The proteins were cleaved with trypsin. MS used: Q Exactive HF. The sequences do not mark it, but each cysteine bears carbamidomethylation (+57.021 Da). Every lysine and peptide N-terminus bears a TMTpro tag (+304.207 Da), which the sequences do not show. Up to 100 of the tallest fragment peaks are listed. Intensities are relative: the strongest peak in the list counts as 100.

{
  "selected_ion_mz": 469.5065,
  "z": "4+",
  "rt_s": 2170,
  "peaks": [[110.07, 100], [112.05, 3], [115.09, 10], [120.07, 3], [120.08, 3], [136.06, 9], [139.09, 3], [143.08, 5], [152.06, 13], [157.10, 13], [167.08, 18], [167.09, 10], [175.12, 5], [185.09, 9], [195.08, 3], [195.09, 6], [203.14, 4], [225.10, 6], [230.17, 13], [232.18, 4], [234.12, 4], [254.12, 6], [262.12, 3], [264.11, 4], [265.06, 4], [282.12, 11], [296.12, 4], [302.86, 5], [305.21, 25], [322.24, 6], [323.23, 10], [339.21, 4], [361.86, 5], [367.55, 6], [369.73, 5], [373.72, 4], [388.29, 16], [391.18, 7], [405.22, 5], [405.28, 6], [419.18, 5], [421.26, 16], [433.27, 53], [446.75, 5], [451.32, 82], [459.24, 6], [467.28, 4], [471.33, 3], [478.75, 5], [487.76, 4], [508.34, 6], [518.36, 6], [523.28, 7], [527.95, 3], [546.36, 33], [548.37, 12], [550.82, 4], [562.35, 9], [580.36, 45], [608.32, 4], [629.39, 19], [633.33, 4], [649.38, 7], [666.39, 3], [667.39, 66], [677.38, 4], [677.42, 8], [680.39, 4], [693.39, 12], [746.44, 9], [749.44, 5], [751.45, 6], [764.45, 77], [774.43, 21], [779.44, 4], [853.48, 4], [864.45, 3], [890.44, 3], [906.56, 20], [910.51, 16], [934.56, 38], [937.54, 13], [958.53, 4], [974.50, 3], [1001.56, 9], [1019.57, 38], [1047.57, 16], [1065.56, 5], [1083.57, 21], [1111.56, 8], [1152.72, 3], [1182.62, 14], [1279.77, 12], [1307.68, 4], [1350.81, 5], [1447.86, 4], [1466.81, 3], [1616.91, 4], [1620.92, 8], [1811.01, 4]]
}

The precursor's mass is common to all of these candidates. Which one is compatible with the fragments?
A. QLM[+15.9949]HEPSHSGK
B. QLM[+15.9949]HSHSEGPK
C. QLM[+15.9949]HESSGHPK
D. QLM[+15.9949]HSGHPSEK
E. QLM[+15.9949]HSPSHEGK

Candidate D. Matching the b and y ions to the spectrum gives 7 for A, 9 for B, 7 for C, 14 for D and 10 for E.

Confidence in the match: very high
Assignments:
imm(H) 110.07
y1 451.32
y4 764.45
y3 667.39
b1 433.27
y2 580.36
b2 546.36
cleaved tag 305.21
a7 1083.57
b3-CH4SO 629.39
internal PS-H2O 167.08
b7-CH4SO 1047.57
b6-CH4SO 910.51
y8 1182.62
internal PS-CO 157.10
b3 693.39
internal HSG 282.12
internal GH-CO 167.09
internal PS 185.09
y4-H2O 746.44
y2-H2O 562.35
b7 1111.56
y7++ 523.28
y3-H2O 649.38
internal HS 225.10
a1 405.28
a2 518.36
b5++ 459.24
internal GH 195.09
internal HSGH 419.18
b6-H2O++ 478.75
y4-H2O++ 373.72
y6 958.53
b6++ 487.76
internal HSG-H2O 264.11
b5-CH4SO 853.48
b6 974.50